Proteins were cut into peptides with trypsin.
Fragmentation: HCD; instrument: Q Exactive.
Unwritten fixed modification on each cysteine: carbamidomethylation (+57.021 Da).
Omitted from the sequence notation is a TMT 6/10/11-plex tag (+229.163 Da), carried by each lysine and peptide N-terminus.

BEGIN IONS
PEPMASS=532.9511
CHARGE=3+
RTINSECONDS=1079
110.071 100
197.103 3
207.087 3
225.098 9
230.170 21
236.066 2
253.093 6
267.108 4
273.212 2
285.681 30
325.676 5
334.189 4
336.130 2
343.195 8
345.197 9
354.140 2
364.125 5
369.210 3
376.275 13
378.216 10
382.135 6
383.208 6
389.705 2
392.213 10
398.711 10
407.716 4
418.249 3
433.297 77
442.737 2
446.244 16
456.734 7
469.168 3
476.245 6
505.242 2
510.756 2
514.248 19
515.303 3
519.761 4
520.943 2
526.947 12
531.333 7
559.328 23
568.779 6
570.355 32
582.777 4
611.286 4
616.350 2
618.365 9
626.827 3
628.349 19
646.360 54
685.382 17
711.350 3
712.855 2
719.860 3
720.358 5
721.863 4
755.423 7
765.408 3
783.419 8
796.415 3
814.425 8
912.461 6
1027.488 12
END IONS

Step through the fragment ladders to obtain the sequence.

The precursor, m/z 532.9511 with charge state 3+, has neutral mass 1595.831 Da.

y series, C-terminal end first, starting from the mass of water plus a proton (19.018):
y1 376.275: +357.257 = K(+229.16)
y2 433.297: +57.022 = G
y3 570.355: +137.058 = H
y4 685.382: +115.027 = D
y5 814.425: +129.043 = E
Between the last y ion and the whole peptide (MH+): 782.41 = a gap of unknown composition

Reading the b ions from the N-terminus, with a proton (1.007) as the start:
b1 345.197: +344.190 = D with the terminal +229.16
b2 446.244: +101.047 = T
b3 559.328: +113.084 = L/I
b4 646.360: +87.032 = S
b5 783.419: +137.059 = H
b6 912.461: +129.042 = E
b7 1027.488: +115.027 = D
MH+ - H2O - last b ion: 551.34 = a gap of unknown composition

With a calculated mass of 1595.831 Da, DTLSHEDHGK is the matched peptide. Caveat: nothing in these steps tells L from I.

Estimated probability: 99%
Marked peaks: 110.07 H immonium, 197.10 internal-SH-CO, 207.09 internal-SH-H2O, 225.10 internal-SH, 230.17 whole tag, 253.09 internal-DH, 267.11 internal-HE, 285.68 y3²⁺, 334.19 y4-H2O²⁺, 336.13 internal-SHE-H2O, 343.20 y4²⁺, 345.20 b1, 354.14 internal-SHE, 364.13 internal-HED-H2O, 376.28 y1, 382.14 internal-HED, 383.21 b5-H2O²⁺, 392.21 b5²⁺, 398.71 y5-H2O²⁺, 407.72 y5²⁺, 418.25 a2, 433.30 y2, 446.24 b2, 456.73 b6²⁺, 469.17 internal-SHED, 476.25 y6²⁺, 505.24 b7-H2O²⁺, 510.76 y7-H2O²⁺, 514.25 b7²⁺, 519.76 y7²⁺, 526.95 prec-H2O³⁺, 531.33 a3, 559.33 b3, 570.36 y3, 582.78 b8²⁺, 611.29 b9²⁺, 618.37 a4, 626.83 y9²⁺, 628.35 b4-H2O, 646.36 b4, 685.38 y4, 755.42 a5, 765.41 b5-H2O, 783.42 b5, 796.42 y5-H2O, 814.43 y5, 912.46 b6, 1027.49 b7